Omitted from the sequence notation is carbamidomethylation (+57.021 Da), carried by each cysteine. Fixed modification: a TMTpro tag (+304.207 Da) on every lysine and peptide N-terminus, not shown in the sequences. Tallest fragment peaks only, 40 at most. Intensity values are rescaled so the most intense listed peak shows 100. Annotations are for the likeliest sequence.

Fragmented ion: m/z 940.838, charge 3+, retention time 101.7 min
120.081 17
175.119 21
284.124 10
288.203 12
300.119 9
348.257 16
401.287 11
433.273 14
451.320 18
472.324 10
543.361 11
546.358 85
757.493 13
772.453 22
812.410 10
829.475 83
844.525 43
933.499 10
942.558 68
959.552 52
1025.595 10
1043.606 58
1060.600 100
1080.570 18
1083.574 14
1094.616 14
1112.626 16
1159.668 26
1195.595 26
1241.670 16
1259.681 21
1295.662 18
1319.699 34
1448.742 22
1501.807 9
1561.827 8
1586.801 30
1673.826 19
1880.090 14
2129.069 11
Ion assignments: y1 = 175.119, y2 = 288.203, y3 = 401.287, y4 = 472.324, y5 = 543.361, y7 = 757.493, y8 = 844.525, y9 = 959.552, y10 = 1060.600, y11 = 1159.668, y12 = 1319.699, y13 = 1448.742, y14 = 1561.827, b2 = 433.273, b3 = 546.358, b5 = 772.453, b6 = 829.475, b7 = 942.558, b8 = 1043.606, b10 = 1259.681, b12 = 1501.807, b8-18 = 1025.595, b9-18 = 1112.626, b10-18 = 1241.670, internal-PEG = 284.124
Rank 1: GALPEGITSELECVTN(+0.98)STLAAIIR, 0.99
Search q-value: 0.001 | Protein: Wiskott-Aldrich syndrome protein family member (Wasf3, M0R7F3) | Observed mass: 2819.492 Da

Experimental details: Sample species: Rattus norvegicus. Sample details: material: hippocampus; time: young adult (8 weeks old at start); tmt mix: ethanol gavage and water gavage rats; fraction: 21. Proteolysis: trypsin. The instrument used was Q Exactive HF.